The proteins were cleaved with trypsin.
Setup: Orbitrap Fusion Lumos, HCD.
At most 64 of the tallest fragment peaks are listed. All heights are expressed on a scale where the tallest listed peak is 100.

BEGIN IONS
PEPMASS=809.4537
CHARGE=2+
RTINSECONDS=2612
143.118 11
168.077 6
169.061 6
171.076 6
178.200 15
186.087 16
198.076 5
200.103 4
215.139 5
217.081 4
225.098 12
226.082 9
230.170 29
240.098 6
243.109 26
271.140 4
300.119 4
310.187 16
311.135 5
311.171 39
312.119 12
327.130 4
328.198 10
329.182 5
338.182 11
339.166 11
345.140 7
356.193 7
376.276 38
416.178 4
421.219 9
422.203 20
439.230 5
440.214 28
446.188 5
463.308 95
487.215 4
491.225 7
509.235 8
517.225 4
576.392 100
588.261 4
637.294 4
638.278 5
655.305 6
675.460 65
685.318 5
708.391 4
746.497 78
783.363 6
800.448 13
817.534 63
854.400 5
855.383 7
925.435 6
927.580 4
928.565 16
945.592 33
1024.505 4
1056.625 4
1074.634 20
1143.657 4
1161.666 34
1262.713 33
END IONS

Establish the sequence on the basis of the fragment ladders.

For the precursor at m/z 809.4537 in charge state 2+, the neutral mass is 1616.893 Da.

y ladder (C-terminus first), start = water + proton (19.018):
y1 376.276: +357.258 = K(+229.16)
y2 463.308: +87.032 = S
y3 576.392: +113.084 = L/I
y4 675.460: +99.068 = V
y5 746.497: +71.037 = A
y6 817.534: +71.037 = A
y7 945.592: +128.058 = Q
y8 1074.634: +129.042 = E
y9 1161.666: +87.032 = S
y10 1262.713: +101.047 = T
What is left from the last y ion to MH+: 355.19 = an open gap

b-ion series, N-terminus onward, starting at 1.007 (a proton):
b2 186.087: +185.080 = maybe A + N, or G + Q; order not shown
b3 243.109: +57.022 = G
b4 356.193: +113.084 = L/I

That gives {185.080}GLTSEQAAVLSK[+229.1629]; these steps do not settle the rest. I and L are not distinguished.

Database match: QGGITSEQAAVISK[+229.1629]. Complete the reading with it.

- QG: calculated 185.080, observed 185.080
Its calculated mass is 1616.894 Da, and the precursor gives 1616.893.

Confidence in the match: 0.99
Assignments: 376.276 (y1 +K[+229.1629]), 463.308 (y2 +S), 576.392 (y3 +I), 675.460 (y4 +V), 746.497 (y5 +A), 817.534 (y6 +A), 945.592 (y7 +Q), 1074.634 (y8 +E), 1161.666 (y9 +S), 1262.713 (y10 +T), 186.087 (b2 +QG), 243.109 (b3 +G), 356.193 (b4 +I), 927.580 (y7-H2O), 928.565 (y7-NH3), 1056.625 (y8-H2O), 1143.657 (y9-H2O), 168.077 (b2-H2O), 169.061 (b2-NH3), 225.098 (b3-H2O), 226.082 (b3-NH3), 338.182 (b4-H2O), 339.166 (b4-NH3), 439.230 (b5-H2O), 440.214 (b5-NH3), 655.305 (b7-H2O), 783.363 (b8-H2O), 854.400 (b9-H2O), 855.383 (b9-NH3), 925.435 (b10-H2O), 1024.505 (b11-H2O), 328.198 (a4), 800.448 (precursor-H2O++), 200.103 (QA internal), 215.139 (IT internal), 217.081 (SE internal), 271.140 (QAA internal), 327.130 (SEQ-H2O internal), 329.182 (GGIT internal), 345.140 (SEQ internal), 416.178 (SEQA internal), 446.188 (TSEQ internal), 230.170 (intact tag)